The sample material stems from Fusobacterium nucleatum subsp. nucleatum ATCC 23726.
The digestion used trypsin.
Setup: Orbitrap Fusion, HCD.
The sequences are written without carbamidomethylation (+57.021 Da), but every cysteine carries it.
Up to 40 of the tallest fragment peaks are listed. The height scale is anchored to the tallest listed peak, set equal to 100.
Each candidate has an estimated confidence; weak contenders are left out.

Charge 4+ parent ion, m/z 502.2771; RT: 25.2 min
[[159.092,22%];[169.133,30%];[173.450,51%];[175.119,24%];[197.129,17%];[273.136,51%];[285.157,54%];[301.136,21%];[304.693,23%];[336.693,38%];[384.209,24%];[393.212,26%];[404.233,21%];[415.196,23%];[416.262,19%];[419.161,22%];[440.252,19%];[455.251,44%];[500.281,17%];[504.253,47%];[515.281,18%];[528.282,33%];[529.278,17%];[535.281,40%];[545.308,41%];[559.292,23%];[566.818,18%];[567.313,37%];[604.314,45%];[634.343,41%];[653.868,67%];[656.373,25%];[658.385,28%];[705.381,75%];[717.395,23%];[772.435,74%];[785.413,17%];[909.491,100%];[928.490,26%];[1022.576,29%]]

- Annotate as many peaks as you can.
  175.119 y1, 416.262 y3, 545.308 y4, 658.385 y5, 772.435 y6, 909.491 y7, 455.251 y7(2+), 1022.576 y8, 384.209 y9(3+), 653.868 y11(2+), 504.253 b4, 528.282 y4-NH3, 566.818 y9-H2O(2+), 567.313 y9-NH3(2+), 440.252 b4-CH4SO, 169.133 int(PV-CO), 197.129 int(PV), 285.157 int(GVQ)

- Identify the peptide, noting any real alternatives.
  LKDM(+15.99)PVGVQIHNIELQR (prob. 99%)

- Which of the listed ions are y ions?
  y1, y3, y4, y5, y6, y7, y8, y9 and y11.